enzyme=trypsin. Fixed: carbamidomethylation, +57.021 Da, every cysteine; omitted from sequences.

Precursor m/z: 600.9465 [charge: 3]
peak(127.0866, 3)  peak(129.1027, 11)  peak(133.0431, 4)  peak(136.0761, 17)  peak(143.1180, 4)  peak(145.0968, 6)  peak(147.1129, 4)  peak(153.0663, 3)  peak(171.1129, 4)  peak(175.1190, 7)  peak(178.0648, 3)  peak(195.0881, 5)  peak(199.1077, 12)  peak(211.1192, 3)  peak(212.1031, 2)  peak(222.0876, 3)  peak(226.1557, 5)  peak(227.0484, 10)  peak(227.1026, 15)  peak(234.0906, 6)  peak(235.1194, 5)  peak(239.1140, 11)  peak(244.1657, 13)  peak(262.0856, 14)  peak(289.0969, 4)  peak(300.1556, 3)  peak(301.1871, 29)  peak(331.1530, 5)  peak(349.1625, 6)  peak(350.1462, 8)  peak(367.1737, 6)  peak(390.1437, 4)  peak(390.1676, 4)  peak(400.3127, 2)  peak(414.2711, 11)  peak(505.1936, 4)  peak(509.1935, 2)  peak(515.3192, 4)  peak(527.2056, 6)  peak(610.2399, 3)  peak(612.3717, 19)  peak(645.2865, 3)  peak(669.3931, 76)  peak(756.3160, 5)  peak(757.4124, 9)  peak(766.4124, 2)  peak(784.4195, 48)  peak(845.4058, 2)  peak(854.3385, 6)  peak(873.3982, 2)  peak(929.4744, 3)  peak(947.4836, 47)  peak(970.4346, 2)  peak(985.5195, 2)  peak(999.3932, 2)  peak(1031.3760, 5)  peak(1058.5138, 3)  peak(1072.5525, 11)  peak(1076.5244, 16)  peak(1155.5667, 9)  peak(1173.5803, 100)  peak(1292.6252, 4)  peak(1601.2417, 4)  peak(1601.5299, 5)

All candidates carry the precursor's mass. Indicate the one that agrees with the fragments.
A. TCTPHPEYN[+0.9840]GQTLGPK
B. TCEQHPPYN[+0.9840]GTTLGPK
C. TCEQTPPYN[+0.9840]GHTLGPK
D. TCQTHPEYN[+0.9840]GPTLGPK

D
Counting the matched b and y ions gives 6 for A, 6 for B, 6 for C and 14 for D.

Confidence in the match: 98%
Fragment ions:
1173.58,y11
669.39,y7
784.42,y8
947.48,y9
301.19,y3
612.37,y6
136.08,imm. Y
1076.52,y10
227.10,internal-PE
262.09,b2
244.17,y2
199.11,internal-PT
129.10,y1-H2O
239.11,internal-TH
414.27,y4
1155.57,y11-H2O
234.09,a2
349.16,internal-QTH-H2O
527.21,internal-CQTH
854.34,b7
367.17,internal-QTH
235.12,internal-HP
226.16,y2-H2O
143.12,internal-LG-CO
390.17,internal-PEY
289.10,internal-CQ
147.11,y1
1292.63,y12-H2O
515.32,y5
171.11,internal-LG
505.19,internal-PEYN[+0.9840]
133.04,imm. C(cam)
390.14,b3
610.24,b5-H2O
211.12,internal-TH-CO
1058.51,y10-H2O
929.47,y9-H2O
999.39,b8-H2O
766.41,y8-H2O